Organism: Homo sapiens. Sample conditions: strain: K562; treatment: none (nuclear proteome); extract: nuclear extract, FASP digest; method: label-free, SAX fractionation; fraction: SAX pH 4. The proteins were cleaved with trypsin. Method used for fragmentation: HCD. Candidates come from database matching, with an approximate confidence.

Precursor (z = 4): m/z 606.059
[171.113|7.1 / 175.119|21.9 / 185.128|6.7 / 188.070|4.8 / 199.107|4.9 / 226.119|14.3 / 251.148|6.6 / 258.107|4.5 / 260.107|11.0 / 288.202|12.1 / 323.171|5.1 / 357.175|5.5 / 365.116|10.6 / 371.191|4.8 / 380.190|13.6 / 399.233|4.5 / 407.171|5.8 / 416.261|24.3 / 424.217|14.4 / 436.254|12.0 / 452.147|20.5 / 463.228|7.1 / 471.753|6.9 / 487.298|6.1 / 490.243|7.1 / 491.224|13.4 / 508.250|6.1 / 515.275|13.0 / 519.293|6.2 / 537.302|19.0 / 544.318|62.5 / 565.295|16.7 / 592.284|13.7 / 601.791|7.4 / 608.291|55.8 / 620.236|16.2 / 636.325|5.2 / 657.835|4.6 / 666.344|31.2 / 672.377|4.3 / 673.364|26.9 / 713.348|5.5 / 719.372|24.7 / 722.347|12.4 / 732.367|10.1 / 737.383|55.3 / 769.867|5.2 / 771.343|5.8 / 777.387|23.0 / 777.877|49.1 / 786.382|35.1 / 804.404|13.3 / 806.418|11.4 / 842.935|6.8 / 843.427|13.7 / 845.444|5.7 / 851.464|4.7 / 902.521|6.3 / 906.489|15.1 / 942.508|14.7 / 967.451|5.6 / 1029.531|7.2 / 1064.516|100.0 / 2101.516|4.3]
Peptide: TPPQLEALQELHPYMEGAQLR
Match probability: 99%
Mods: none
Share of listed intensity explained: 69%
Organism: Homo sapiens
Assignments:
a2+ 171.11
y1+ 175.12
int. AL 185.13
b2+ 199.11
int. PQ 226.12
int. LH 251.15
int. QE 258.11
y2+ 288.20
int. PPQ 323.17
int. QLE 371.19
int. ELH 380.19
y3-NH3+ 399.23
y3+ 416.26
b4+ 424.22
int. PPQL 436.25
y4+ 487.30
int. QELH 508.25
b5-H2O+ 519.29
b5+ 537.30
y5+ 544.32
int. PPQLE 565.30
y10-H2O++ 592.28
y11++ 657.84
b6+ 666.34
y6+ 673.36
y12-H2O++ 713.35
b7-H2O+ 719.37
y12++ 722.35
b7+ 737.38
y13-H2O++ 777.39
y13-NH3++ 777.88
y13++ 786.38
y7+ 804.40
y14++ 842.94
y9+ 1064.52